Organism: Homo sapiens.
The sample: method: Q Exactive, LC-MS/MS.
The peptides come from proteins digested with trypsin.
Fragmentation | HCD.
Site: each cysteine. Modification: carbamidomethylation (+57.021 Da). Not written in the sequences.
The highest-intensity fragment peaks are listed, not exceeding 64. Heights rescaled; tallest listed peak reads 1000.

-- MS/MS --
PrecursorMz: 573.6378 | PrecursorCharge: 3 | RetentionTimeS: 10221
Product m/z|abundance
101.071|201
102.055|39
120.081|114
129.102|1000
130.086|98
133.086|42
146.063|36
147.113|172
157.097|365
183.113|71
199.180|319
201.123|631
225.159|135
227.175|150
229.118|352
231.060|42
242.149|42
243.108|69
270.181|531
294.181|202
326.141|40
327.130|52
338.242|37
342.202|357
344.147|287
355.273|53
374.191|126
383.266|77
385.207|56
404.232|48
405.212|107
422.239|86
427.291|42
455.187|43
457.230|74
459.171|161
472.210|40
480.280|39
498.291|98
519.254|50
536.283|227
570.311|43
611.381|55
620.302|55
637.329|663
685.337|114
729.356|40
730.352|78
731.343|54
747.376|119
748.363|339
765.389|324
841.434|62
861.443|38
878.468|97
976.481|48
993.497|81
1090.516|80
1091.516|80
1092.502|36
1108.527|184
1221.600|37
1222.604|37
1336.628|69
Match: GVLLDIDDLQTNQFK (confidence 99%)
PTMs: none
Error: +1.7 ppm
Intensity explained: 89%
Cleavages seen: 13 of 14
Taxon: Homo sapiens
Neutral mass: 1717.892 Da
Fragment matches:
129.10	a2
637.33	y5
201.12	internal LD-CO
270.18	b3
157.10	b2
342.20	internal LLD
229.12	internal LD
748.36	y6-NH3
765.39	y6
199.18	internal LL-CO
344.15	internal DID
536.28	y4
294.18	y2
101.07	imm Q
1108.53	y9
147.11	y1
459.17	internal DIDD
227.18	internal LL
374.19	y6-H2O++
747.38	y6-H2O
120.08	imm F
405.21	y3-NH3
130.09	y1-NH3
498.29	b5
878.47	y7
422.24	y3
993.50	y8
1091.52	y9-H2O isotope
1090.52	y9-H2O
383.27	b4
457.23	internal LDID
243.11	internal NQ
1336.63	y11
841.43	b8
620.30	y5-NH3
611.38	b6
355.27	a4
519.25	y4-NH3
404.23	y3-H2O
976.48	y8-NH3
231.06	internal DD
242.15	internal LQ
480.28	b5-H2O
861.44	y7-NH3
1222.60	y10 isotope
1221.60	y10